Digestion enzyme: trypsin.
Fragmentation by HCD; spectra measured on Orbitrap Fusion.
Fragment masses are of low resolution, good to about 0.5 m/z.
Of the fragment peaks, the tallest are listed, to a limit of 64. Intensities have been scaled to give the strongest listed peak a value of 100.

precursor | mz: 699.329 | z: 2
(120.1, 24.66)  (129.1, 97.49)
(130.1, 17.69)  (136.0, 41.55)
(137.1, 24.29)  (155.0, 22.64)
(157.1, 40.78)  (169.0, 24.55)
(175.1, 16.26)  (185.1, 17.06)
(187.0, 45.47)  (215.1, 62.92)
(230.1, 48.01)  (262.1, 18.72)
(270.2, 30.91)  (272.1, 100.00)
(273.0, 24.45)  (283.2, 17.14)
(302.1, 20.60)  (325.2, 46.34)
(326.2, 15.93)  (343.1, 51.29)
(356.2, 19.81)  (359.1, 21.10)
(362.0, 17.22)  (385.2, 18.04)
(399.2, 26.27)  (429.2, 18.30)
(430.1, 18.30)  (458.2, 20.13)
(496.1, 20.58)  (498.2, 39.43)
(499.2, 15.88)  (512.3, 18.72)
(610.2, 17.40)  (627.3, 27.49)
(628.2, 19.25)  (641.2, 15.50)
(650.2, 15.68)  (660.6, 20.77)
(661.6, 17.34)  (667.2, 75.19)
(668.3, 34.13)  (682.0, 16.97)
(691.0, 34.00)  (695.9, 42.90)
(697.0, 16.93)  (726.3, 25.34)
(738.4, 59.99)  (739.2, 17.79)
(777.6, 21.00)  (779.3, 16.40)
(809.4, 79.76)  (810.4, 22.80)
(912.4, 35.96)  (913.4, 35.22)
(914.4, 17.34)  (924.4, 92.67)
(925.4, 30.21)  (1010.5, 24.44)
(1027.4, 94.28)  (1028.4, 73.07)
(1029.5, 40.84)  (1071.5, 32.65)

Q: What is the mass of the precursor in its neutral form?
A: (m/z − 1.00728) × 2 = 1396.643 Da.

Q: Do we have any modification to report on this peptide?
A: Modified: yes (a heavy SILAC label on K13).

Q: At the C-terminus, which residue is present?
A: It is lysine (K).

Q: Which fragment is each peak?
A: 155.0 -> y1 +K[+8.0142]; 270.2 -> y2 +D; 385.2 -> y3 +D; 498.2 -> y4 +L; 627.3 -> y5 +E; 726.3 -> y6 +V; 912.4 -> y8 +GE; 1027.4 -> y9 +D; 215.1 -> b2 +VD; 272.1 -> b3 +G; 610.2 -> y5-NH3; 1010.5 -> y9-NH3; 187.0 -> a2; 458.2 -> a5; 499.2 -> y4 isotope; 1028.4 -> y9 isotope

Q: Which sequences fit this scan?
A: VDGVDGEVELDDK[+8.0142] (prob. 99%)